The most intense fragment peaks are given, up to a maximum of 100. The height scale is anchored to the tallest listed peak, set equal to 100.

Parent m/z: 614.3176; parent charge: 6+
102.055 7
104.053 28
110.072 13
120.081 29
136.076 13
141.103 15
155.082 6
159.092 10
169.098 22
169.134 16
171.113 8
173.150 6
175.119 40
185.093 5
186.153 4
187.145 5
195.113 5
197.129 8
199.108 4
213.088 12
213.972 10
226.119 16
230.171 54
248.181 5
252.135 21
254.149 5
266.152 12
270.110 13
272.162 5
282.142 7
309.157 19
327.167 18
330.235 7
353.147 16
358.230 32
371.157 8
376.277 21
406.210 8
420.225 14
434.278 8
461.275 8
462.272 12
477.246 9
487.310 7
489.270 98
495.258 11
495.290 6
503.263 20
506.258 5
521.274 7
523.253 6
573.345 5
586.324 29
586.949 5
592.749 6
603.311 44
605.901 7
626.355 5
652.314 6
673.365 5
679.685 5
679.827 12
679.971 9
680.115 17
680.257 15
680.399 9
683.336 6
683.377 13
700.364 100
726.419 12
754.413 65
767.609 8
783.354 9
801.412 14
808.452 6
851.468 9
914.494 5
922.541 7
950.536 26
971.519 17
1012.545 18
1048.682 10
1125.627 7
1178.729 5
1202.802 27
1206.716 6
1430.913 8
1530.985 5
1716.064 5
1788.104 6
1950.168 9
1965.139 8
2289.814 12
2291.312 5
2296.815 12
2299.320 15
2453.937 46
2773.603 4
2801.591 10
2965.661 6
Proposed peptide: [+229.1629]-GAMPPAPVPAGTPAPPGPATMMPDGTLGLTPPTTER (90%)
Modified residues: a TMT 6/10/11-plex tag on the N-terminus | Chemical formula: C159[13C]4H263N40[15N]O49S3 | Calculated mass: 3679.8615 Da | Error: +0.1 ppm | Explained intensity: 53% | Bonds covered: 14 of 35 | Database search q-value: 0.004 | Protein's organism: Homo sapiens
Peak annotations:
- imm. E, 102.055
- imm. M, 104.053
- y1, 175.119
- internal-PAG, 226.119
- intact tag, 230.171
- internal-PPG, 252.135
- internal-GTL-H2O, 254.149
- internal-PPA, 266.152
- internal-PDG, 270.110
- internal-GTL, 272.162
- internal-PAGT, 327.167
- a2, 330.235
- b2, 358.230
- internal-PDGT, 371.157
- internal-PAPPG, 420.225
- a3, 461.275
- internal-PPAPV, 462.272
- b3, 489.270
- internal-PAGTPA, 495.258
- y4, 506.258
- internal-PPGPAT, 521.274
- b4, 586.324
- y5, 603.311
- y6-NH3, 683.336
- b5, 683.377
- y6, 700.364
- a6, 726.419
- b6, 754.413
- y7, 801.412
- b7, 851.468
- y8, 914.494
- a8, 922.541
- b8, 950.536
- y9, 971.519

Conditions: Sample source (organism): Homo sapiens. Conditions of this sample: strain: iPSC line with NKX2-1 GFP and SFTPC tdTomato reporters; material: iPSC-derived alveolar epithelial type 2 cells; genotype: doxycycline-inducible KRAS G12D in AAVS1; extract: whole proteome; tmt mix: doxycycline vs vehicle. The enzyme used for digestion was trypsin. Tandem mass spectra were obtained on Q Exactive HF-X. Note that fragments of known charge are reported as if singly charged.